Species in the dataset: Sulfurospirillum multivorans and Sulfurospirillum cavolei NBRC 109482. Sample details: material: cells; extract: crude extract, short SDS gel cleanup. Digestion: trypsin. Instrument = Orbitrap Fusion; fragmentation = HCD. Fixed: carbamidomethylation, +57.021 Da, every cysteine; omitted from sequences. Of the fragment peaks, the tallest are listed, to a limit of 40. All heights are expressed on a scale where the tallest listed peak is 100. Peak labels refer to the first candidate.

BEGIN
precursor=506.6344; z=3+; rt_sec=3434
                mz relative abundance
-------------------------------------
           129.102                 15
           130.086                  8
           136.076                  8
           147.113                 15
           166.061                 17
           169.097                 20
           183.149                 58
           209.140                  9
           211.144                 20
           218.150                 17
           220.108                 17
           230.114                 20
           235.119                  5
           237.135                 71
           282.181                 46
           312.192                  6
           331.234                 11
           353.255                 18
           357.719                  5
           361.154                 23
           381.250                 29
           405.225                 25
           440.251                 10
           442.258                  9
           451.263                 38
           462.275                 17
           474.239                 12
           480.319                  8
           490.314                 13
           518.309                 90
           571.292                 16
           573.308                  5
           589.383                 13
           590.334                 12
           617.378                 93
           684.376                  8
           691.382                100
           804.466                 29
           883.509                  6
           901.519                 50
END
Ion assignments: 147.113 is y(1), 218.150 is y(2), 331.234 is y(3), 462.275 is y(4), 590.334 is y(5), 691.382 is y(6), 804.466 is y(7), 901.519 is y(8), 451.263 is y(8)++, 237.135 is b(2), 405.225 is b(4), 518.309 is b(5), 617.378 is b(6), 357.719 is b(7)++, 129.102 is y(1)-H2O, 130.086 is y(1)-NH3, 573.308 is y(5)-NH3, 883.509 is y(8)-H2O, 442.258 is y(8)-H2O++, 209.140 is a(2), 490.314 is a(5), 589.383 is a(6), 169.097 is internal-PA, 183.149 is internal-PI-CO, 211.144 is internal-PI, 230.114 is internal-TQ, 235.119 is internal-HP, 282.181 is internal-PAL, 312.192 is internal-PIT, 361.154 is internal-TQM, 381.250 is internal-PALV, 440.251 is internal-PITQ, 474.239 is internal-ITQM, 571.292 is internal-PITQM, 684.376 is internal-PITQMI
Peptide call: VHPALVPITQMIAK (high, 99%)
Modifications: none | Theoretical neutral mass: 1516.8800 Da | Error: +0.9 ppm | Share of listed intensity explained: 93% | Cleavages seen: 11 of 13 | Protein match: Homoserine dehydrogenase (hom, A0AA86AKZ4) | Species: Sulfurospirillum multivorans | Precursor neutral mass: 1516.881 Da | Order not fixed by the main ion series: V1-H2, P3-A4